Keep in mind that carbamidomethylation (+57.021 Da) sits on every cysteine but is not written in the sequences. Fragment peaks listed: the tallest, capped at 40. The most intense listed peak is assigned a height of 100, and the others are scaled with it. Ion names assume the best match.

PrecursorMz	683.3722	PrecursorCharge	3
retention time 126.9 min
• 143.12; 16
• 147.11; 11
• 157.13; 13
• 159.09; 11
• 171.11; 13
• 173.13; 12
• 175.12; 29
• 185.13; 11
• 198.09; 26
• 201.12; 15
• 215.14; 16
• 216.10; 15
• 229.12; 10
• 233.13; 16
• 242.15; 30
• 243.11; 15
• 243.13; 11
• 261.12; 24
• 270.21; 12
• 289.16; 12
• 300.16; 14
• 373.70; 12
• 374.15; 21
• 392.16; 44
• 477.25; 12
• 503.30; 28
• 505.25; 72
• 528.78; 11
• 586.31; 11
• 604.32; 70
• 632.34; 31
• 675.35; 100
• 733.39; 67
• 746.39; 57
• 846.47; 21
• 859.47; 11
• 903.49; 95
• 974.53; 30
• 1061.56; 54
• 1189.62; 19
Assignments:
- 175.12: y_1
- 289.16: y_2
- 503.30: y_4
- 632.34: y_5
- 733.39: y_6
- 846.47: y_7
- 903.49: y_8
- 974.53: y_9
- 1061.56: y_10
- 1189.62: y_11
- 261.12: b_2
- 392.16: b_3
- 505.25: b_4
- 604.32: b_5
- 675.35: b_6
- 746.39: b_7
- 859.47: b_8
- 243.11: b_2-H2O
- 374.15: b_3-H2O
- 586.31: b_5-H2O
- 233.13: a_2
- 477.25: a_4
- 143.12: int(VA-CO)
- 157.13: int(AI-CO)
- 171.11: int(VA)
- 185.13: int(AI)
- 198.09: int(QS-H2O)
- 215.14: int(LT)
- 216.10: int(QS)
- 242.15: int(IQ)
Sequence: [Delta:H(2)C(2)]-FSMLVAAIQSAGLTETLNR
Probability: 0.90
Mods: an acetaldehyde adduct on the N-terminus; Monoisotopic mass: 2047.0772 Da; Error: +8.6 ppm; Cleavages seen: 16 of 18; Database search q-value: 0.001; Species: Homo sapiens; Order not shown by the fragments: F1-S2, T16-L17

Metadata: The sample under study is from Homo sapiens. The proteins had been digested by trypsin. Which instrument and fragmentation? Q Exactive Plus and HCD.